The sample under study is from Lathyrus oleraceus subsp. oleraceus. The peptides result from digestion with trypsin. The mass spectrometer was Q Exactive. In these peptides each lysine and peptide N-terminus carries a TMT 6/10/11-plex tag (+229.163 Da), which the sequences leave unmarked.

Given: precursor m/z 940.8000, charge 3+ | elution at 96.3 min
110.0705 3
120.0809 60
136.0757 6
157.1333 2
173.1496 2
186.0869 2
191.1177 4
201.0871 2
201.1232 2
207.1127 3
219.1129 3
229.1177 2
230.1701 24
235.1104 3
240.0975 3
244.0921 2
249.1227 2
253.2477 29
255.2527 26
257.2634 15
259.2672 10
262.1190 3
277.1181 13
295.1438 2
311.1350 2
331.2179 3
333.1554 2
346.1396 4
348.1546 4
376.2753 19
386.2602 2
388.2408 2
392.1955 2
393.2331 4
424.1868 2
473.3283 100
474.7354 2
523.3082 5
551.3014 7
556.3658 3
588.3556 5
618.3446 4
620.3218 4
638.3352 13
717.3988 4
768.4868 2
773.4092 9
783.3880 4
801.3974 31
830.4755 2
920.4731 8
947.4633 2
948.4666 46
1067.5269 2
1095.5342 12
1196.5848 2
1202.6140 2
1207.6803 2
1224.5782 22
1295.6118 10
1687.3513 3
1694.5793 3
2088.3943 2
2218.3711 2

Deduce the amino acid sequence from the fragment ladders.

Precursor at m/z 940.8000 and 3+, hence neutral mass 2819.378 Da.

y ladder from the C-terminus, baseline water + proton = 19.018:
y1 376.2753: +357.2575 = K(+229.16)
y2 473.3283: +97.0530 = P
y3 588.3556: +115.0273 = D
y4 717.3988: +129.0432 = E
y5 830.4755: +113.0767 = L/I
Last y ion to MH+: 1989.91 = a stretch that the mass alone does not identify

b ions in order from the N-terminus, measured from a proton (1.007):
b1 331.2179: +330.2106 = T with the terminal +229.16
b2 388.2408: +57.0229 = G
b3 551.3014: +163.0606 = Y
b4 638.3352: +87.0338 = S
b5 801.3974: +163.0622 = Y
b6 948.4666: +147.0692 = F
b7 1095.5342: +147.0676 = F
b8 1224.5782: +129.0440 = E
b9 1295.6118: +71.0336 = A

Between the cleavages of b 1295.6118 and y 830.4755, by the precursor mass: 695.31 = a stretch that the mass alone does not identify

Result: TGYSYFFEA<gap 695.31>LEDPK, incomplete where a mass is shown. L stands for leucine or isoleucine, which have the same mass.

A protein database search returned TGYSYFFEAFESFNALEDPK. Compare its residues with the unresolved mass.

Gap 695.31 -> FESFNA (695.291)
The whole peptide comes to 2819.374 Da, against 2819.378 measured.

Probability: 0.99
Assigned peaks: {"y1": 376.2753, "y2": 473.3283, "y3": 588.3556, "y4": 717.3988, "y5": 830.4755, "b1": 331.2179, "b2": 388.2408, "b3": 551.3014, "b4": 638.3352, "b5": 801.3974, "b6": 948.4666, "b7": 1095.5342, "b8": 1224.5782, "b9": 1295.6118, "b4-H2O": 620.3218, "b5-H2O": 783.3880, "a3": 523.3082, "a6": 920.4731, "a8": 1196.5848, "int NA": 186.0869, "int AF-CO": 191.1177, "int EA": 201.0871, "int AF": 219.1129, "int FE-CO": 249.1227, "int FN": 262.1190, "int FE": 277.1181, "int FF": 295.1438, "int FNA": 333.1554, "int FEA": 348.1546, "int FFE": 424.1868, "imm F": 120.0809, "imm Y": 136.0757, "tag ion": 230.1701}